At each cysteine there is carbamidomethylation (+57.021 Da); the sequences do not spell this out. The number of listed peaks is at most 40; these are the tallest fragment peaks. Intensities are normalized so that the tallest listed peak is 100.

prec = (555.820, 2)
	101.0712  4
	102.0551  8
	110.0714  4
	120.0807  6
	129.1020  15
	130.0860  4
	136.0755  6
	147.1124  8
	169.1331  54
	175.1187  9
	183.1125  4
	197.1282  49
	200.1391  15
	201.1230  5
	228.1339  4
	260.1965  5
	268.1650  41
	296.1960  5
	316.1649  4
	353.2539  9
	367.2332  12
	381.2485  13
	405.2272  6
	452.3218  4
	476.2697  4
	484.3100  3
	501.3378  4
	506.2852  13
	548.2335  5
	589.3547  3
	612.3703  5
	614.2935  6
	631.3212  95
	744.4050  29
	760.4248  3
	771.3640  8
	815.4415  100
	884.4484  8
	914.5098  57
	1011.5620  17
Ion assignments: 175.1187: y1 +R, 405.2272: y3 +MV, 631.3212: y5 +PE, 316.1649: y5++, 744.4050: y6 +L, 815.4415: y7 +A, 914.5098: y8 +V, 1011.5620: y9 +P, 506.2852: y9++, 197.1282: b2 +VP, 296.1960: b3 +V, 367.2332: b4 +A, 614.2935: y5-NH3, 169.1331: a2, 268.1650: internal-PVA, 381.2485: internal-PVAL, 102.0551: imm. E
Proposed peptide: VPVALPEMVR
Reliability: 0.99
Mods: none | Formula: C50H87N13O13S | Calculated mass: 1109.6267 Da | Bond coverage: 7 of 9 | From protein: Spermatogenesis-associated protein 20 (SPATA20, Q8TB22) | Species: Homo sapiens | Neutral mass: 1109.625 Da

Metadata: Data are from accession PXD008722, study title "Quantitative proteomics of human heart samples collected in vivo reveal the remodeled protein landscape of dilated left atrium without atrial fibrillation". Species sampled: Homo sapiens. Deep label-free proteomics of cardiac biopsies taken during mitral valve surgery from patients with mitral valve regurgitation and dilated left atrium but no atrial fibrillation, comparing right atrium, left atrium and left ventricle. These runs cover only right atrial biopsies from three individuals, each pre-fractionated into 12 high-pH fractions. Recorded for this sample: material: right atrium biopsy; clinical group: mitral valve regurgitation; fraction: 11. Protease: trypsin. Instrument = Q Exactive; fragmentation = HCD.